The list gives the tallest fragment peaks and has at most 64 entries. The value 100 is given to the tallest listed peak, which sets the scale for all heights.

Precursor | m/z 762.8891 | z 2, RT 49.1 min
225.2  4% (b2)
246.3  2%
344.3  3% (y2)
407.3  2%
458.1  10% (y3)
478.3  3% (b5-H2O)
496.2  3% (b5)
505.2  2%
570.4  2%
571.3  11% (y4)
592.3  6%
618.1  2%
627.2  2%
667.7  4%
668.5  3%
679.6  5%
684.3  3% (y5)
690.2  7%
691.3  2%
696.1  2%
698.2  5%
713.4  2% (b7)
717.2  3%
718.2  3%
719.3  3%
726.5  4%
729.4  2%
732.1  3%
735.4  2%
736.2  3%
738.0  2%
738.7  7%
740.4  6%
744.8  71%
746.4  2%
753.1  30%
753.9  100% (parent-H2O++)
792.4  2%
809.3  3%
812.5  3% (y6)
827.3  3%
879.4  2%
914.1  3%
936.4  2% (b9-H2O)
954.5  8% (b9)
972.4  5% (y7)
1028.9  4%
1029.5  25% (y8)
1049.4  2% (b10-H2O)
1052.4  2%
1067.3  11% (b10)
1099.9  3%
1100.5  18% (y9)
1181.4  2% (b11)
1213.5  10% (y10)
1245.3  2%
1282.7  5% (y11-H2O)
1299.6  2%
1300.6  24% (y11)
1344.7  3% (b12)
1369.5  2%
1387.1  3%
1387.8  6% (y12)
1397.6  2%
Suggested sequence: HSSLAGC(cam)QIINYR(+6), probability 0.99
Mods: carbamidomethylation on C7 and a heavy SILAC label on R13; Chemical formula: C58[13C]6H103N21O20S; Calculated monoisotopic mass: 1523.7610 Da; Precursor error: +1.7 ppm; Backbone bonds with an ion: 12 of 12; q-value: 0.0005

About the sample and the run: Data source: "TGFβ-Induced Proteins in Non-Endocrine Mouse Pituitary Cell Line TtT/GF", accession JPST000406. The biological source of the sample is Mus musculus. Proteolysis was carried out with trypsin. Tandem mass spectra were obtained on LTQ Orbitrap. Fragments were measured at unit resolution, so match them within 0.5 m/z.